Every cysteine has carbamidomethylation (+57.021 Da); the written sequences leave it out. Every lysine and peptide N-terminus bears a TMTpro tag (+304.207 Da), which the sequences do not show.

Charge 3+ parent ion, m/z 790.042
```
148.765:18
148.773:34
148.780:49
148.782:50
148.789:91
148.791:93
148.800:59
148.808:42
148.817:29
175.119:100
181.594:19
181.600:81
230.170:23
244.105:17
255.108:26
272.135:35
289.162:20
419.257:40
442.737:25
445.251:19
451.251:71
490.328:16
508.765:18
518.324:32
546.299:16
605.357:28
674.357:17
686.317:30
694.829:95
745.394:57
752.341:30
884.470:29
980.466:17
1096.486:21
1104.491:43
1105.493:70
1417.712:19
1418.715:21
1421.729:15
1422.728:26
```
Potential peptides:
1. NVSMEDNEEDRAQTGVNR: 0.99
Mods: only the fixed ones; Formula: C87[13C]7H155N29[15N]2O38S; Matched intensity: 45%; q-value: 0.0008; Protein match: Tryptophan 2,3-dioxygenase (Tdo2, P48776); Protein positions: 17-34; Precursor neutral mass: 2367.104 Da; Order not shown by the fragments: M4-E5, N7-E9, G15-V16
Identified fragments: 175.119 (y1), 272.135 (y2-NH3), 289.162 (y2), 419.257 (b1), 442.737 (y8-NH3 2+), 445.251 (y4), 451.251 (y8 2+), 490.328 (a2), 508.765 (y9 2+), 518.324 (b2), 546.299 (y5), 605.357 (b3), 674.357 (y6), 686.317 (y12-NH3 2+), 694.829 (y12 2+), 745.394 (y7), 752.341 (y13 2+), 884.470 (y8-NH3), 980.466 (b6)

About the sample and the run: Species of origin: Mus musculus. A TMTpro 16-plex reference sample built from liver proteomes of eight genetically divergent mouse strains serves as a standard to measure reporter-ion interference, using peptides carrying strain-specific missense variants. The same mixed standard was injected in triplicate with three acquisition methods (high-resolution MS2, SPS-MS3, real-time-search MS3), each with and without FAIMS ion mobility. Recorded for this sample: material: liver; mixed channels: liver from 8 mouse strains (129S1/SvImJ, A/J, C57BL/6J, CAST/EiJ, NOD/ShiLtJ, NZO/HlLtJ, PWK/PhJ, WSB/EiJ). Protein cleavage by trypsin. The measurements used Orbitrap Eclipse as the mass spectrometer and HCD for fragmentation.